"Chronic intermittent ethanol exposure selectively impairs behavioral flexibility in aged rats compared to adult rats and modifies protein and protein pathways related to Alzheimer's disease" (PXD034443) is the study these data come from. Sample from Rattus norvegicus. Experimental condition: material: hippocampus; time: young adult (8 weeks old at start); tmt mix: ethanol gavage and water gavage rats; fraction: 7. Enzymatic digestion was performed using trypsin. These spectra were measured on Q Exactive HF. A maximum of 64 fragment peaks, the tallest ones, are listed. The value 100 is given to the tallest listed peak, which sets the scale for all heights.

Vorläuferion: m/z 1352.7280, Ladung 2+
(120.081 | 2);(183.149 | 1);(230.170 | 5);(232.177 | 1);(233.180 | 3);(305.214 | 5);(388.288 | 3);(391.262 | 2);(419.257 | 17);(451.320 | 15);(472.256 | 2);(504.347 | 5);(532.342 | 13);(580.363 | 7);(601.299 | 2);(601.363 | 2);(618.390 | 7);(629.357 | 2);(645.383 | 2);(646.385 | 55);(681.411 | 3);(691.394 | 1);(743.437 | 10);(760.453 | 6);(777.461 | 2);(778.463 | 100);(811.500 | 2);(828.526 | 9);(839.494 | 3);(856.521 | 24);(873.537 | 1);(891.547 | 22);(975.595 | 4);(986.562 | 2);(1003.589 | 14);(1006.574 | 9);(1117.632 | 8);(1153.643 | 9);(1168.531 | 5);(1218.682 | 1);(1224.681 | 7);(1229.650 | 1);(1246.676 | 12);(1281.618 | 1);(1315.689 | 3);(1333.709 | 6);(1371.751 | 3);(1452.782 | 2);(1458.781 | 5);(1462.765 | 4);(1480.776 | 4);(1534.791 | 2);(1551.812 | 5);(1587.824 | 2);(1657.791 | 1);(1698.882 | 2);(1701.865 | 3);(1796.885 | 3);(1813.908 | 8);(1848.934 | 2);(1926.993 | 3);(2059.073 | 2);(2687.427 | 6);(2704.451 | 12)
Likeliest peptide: [TMTpro]-NLNPIFNESFAFDIPTEK[TMTpro] [almost certain, 99%]
Bonds covered: 17 of 17
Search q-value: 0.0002
Source protein: Synaptotagmin-7 (Syt7, Q62747)
Protein positions: 328-345
Order taken from the database: none
Assignments:
| m/z | ion |
|---|---|
| 120.081 | immonium F |
| 305.214 | intact tag |
| 391.262 | a1 |
| 419.257 | b1 |
| 451.320 | y1 |
| 472.256 | internal-NPIF |
| 504.347 | a2 |
| 532.342 | b2 |
| 580.363 | y2 |
| 601.299 | internal-PIFNE |
| 618.390 | a3 |
| 629.357 | b3-NH3 |
| 646.385 | b3 |
| 681.411 | y3 |
| 743.437 | b4 |
| 760.453 | y4-H2O |
| 778.463 | y4 |
| 828.526 | a5 |
| 839.494 | b5-NH3 |
| 856.521 | b5 |
| 873.537 | y5-H2O |
| 891.547 | y5 |
| 975.595 | a6 |
| 986.562 | b6-NH3 |
| 1003.589 | b6 |
| 1006.574 | y6 |
| 1117.632 | b7 |
| 1153.643 | y7 |
| 1218.682 | a8 |
| 1224.681 | y8 |
| 1229.650 | b8-NH3 |
| 1246.676 | b8 |
| 1315.689 | b9-H2O |
| 1333.709 | b9 |
| 1371.751 | y9 |
| 1452.782 | a10 |
| 1458.781 | y10 |
| 1462.765 | b10-H2O |
| 1480.776 | b10 |
| 1534.791 | b11-NH3 |
| 1551.812 | b11 |
| 1587.824 | y11 |
| 1698.882 | b12 |
| 1701.865 | y12 |
| 1796.885 | b13-NH3 |
| 1813.908 | b13 |
| 1848.934 | y13 |
| 1926.993 | b14 |
| 2059.073 | y15 |
| 2704.451 | prec |